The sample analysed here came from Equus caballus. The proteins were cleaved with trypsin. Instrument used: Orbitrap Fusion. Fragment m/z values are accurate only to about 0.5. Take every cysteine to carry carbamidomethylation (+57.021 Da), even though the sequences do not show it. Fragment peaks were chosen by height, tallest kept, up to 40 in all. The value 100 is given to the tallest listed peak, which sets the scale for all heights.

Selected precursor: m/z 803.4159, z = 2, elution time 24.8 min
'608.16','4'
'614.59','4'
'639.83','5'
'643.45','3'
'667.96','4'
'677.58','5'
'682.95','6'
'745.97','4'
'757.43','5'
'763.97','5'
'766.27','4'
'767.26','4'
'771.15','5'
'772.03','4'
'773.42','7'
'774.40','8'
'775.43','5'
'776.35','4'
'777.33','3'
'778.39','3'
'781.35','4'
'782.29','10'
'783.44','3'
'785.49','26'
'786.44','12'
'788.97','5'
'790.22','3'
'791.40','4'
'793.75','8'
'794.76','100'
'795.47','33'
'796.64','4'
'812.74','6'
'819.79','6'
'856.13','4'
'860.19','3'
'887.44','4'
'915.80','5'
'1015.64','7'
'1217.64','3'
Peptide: QLFSDKLNEINER 0.90
Elemental formula: C69H112N20O24; Cleavages seen: 4 of 12; Protein: Carbamoyl-phosphate synthase [ammonia], mitochondrial (CPS1, A0A5F5PLR6); Position in protein: 564-576; Order taken from the database: Q1-F3, S4-D5, N8-R13
Marked peaks:
y6: 774.40
y7: 887.44
y8: 1015.64
y10: 1217.64
y6-NH3: 757.43
parent-H2O(2+): 794.76
y6 M+1: 775.43